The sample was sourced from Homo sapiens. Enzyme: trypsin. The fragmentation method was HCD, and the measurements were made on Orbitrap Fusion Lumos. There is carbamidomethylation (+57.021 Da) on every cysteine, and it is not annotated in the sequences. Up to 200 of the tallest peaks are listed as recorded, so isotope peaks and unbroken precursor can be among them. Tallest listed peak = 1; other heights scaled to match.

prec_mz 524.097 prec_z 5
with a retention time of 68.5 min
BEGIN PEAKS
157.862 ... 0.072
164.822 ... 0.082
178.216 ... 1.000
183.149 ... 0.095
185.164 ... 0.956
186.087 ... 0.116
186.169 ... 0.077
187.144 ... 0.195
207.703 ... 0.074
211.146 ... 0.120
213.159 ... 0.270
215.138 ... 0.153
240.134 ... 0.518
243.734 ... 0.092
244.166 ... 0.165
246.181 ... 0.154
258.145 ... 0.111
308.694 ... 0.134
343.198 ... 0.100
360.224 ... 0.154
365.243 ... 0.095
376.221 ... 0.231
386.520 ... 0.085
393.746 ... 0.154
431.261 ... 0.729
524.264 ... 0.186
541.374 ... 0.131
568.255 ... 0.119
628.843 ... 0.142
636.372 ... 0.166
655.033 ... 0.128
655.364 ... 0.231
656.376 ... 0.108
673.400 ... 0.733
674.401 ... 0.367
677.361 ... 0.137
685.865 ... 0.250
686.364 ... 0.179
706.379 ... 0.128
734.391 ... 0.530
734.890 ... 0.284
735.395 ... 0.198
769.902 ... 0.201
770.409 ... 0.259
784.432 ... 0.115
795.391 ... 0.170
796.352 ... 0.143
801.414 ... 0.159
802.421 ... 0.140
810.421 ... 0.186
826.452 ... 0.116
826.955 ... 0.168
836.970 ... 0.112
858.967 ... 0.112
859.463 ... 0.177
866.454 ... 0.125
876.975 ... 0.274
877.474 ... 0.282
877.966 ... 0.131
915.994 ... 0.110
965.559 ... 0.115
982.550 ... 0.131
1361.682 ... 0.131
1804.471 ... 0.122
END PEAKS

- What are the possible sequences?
  LVEKPSPLTLAPHDFANIK[GG]ANVK, 0.99

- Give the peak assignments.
  a2 = 185.164 | y5 = 673.400 | y4 = 431.261 | y12²⁺ = 734.391 | internal-EK-H2O = 240.134 | y5 iso1 = 674.401 | y12²⁺ iso1 = 734.890 | y15²⁺ iso1 = 877.474 | y15²⁺ = 876.975 | b2 = 213.159 | y13²⁺ iso1 = 770.409 | y11²⁺ = 685.865 | y17³⁺ iso1 = 655.364 | b7²⁺ = 376.221 | y13²⁺ = 769.902 | y12²⁺ iso2 = 735.395 | internal-LT-CO = 187.144 | y11²⁺ iso1 = 686.364 | b16²⁺ iso1 = 859.463 | y14²⁺ iso1 = 826.955 | b6-H2O = 636.372 | y2 = 246.181 | y3 = 360.224 | y6²⁺ = 393.746 | internal-LT = 215.138 | y17³⁺ = 655.033 | internal-PL = 211.146 | internal-PHDFA = 568.255 | internal-AN = 186.087 | y14²⁺ = 826.452 | b9 = 965.559 | b16²⁺ = 858.967 | internal-EK = 258.145 | b17²⁺ = 915.994 | y5-NH3 = 656.376 | y3-NH3 = 343.198 | internal-PL-CO = 183.149 | a2 iso1 = 186.169

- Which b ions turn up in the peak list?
  b2, b7, b9, b16 and b17.